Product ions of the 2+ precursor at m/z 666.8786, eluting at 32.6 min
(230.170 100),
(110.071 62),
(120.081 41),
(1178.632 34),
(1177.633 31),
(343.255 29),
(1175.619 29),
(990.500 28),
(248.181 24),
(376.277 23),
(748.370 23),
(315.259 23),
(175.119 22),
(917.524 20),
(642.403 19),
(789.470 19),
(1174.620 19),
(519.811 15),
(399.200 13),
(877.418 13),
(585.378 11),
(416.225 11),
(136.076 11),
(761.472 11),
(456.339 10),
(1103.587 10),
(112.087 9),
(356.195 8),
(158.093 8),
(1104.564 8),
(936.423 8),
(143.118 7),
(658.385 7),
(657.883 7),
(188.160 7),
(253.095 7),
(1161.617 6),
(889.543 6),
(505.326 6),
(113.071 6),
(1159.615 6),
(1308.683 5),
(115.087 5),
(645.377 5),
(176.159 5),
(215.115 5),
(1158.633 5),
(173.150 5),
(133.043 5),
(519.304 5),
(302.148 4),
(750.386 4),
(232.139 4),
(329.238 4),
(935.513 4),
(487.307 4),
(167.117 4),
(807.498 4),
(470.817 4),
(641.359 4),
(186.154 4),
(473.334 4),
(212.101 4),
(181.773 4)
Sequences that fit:
1. (+229.16)-ILEGFQPSGR, 0.99
Chemical formula: C57[13C]4H98N15[15N]O17; Monoisotopic mass: 1331.7400 Da; Intensity explained: 50%; Bond coverage: 8 of 9; From protein: Phosphatidylinositol-glycan-specific phospholipase D (GPLD1, P80108); Organism: Homo sapiens; Measured neutral mass: 1331.743 Da
What each peak is:
112.087 → immonium R-NH3
120.081 → immonium F
158.093 → y1-NH3
175.119 → y1
215.115 → y2-NH3
230.170 → tag ion
232.139 → y2
302.148 → y3-NH3
315.259 → a1
343.255 → b1
399.200 → y4-NH3
416.225 → y4
456.339 → b2
585.378 → b3
642.403 → b4
748.370 → y7
761.472 → a5
789.470 → b5
877.418 → y8
917.524 → b6
990.500 → y9
1158.633 → b9

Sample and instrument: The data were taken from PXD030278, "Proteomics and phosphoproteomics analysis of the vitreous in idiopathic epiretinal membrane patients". The specimen is from Homo sapiens. Sample details: material: vitreous humor. Protease: trypsin. The spectra come from Orbitrap Exploris 480, and fragmentation was by HCD.